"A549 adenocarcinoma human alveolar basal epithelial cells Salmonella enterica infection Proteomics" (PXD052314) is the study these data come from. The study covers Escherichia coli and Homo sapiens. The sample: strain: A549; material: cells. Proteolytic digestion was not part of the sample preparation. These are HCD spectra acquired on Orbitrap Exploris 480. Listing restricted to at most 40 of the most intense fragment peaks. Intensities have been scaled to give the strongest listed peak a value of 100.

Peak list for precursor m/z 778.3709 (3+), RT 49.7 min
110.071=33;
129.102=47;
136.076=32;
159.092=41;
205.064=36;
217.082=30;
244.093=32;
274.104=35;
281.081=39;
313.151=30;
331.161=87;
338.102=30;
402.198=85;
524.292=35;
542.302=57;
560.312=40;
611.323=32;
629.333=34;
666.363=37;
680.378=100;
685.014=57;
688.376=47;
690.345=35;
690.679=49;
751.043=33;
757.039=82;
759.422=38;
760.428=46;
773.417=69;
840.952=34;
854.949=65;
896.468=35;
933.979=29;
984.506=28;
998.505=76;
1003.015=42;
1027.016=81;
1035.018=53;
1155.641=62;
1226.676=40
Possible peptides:
#1 TAMFRRKAFLHWYTGEGM(+15.99)D (good)
Modified residues: oxidation on M18; Chemical formula: C105H153N29O28S2; Calculated monoisotopic mass: 2332.0881 Da; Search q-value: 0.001; Measured neutral mass: 2332.091 Da; Order not shown by the fragments: T1-H11, T14-G15, M18-D19
Marked peaks:
110.071 imm. H
136.076 imm. Y
159.092 imm. W
217.082 y2-CH4SO
244.093 internal-GEG
274.104 y3-CH4SO
281.081 y2
338.102 y3
680.378 b11++
757.039 p-CH4SO+++
773.417 b12++
854.949 b13++
896.468 b14-H2O++
933.979 b15++
998.505 b16++
1027.016 b17++